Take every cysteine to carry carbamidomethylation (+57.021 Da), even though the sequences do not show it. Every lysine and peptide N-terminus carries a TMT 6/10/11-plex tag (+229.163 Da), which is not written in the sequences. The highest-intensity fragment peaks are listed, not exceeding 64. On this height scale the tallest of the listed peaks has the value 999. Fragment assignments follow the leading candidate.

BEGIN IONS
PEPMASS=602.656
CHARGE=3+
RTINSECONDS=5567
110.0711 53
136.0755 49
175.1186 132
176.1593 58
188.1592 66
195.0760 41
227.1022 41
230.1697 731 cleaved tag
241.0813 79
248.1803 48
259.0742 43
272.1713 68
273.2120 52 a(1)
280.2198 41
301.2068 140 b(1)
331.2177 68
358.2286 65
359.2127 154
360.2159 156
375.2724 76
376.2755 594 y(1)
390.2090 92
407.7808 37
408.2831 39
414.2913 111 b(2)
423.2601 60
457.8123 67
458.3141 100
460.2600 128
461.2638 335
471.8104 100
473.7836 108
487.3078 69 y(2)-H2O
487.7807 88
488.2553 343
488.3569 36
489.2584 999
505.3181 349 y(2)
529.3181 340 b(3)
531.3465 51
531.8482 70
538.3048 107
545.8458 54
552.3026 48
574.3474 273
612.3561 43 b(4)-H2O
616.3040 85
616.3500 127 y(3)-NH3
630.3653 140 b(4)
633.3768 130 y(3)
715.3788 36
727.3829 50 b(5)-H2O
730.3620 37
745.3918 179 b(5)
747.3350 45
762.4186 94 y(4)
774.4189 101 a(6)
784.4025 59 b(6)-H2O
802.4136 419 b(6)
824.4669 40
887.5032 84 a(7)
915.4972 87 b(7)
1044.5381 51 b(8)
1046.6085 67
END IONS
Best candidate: AIDTN[Deamidated]GLEEQEK [0.99]
Chemical formula: C71[13C]8H130N16[15N]2O29
Calculated monoisotopic mass: 1804.9460 Da
Matched intensity: 46%
Bonds covered: 11 of 11
Protein match: Protein EFR3 homolog A (EFR3A, A0A8W4F9U9)
Taxon: Sus scrofa
Observed mass: 1804.946 Da

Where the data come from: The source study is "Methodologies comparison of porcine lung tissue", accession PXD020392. Sample from Sus scrofa domesticus. Sample details: material: lung tissue; tmt mix: control and hydrogen sulfide inhalation lung samples; fraction: fraction 4. Proteolytic enzyme: trypsin. Which instrument and fragmentation? Orbitrap Fusion Lumos and HCD.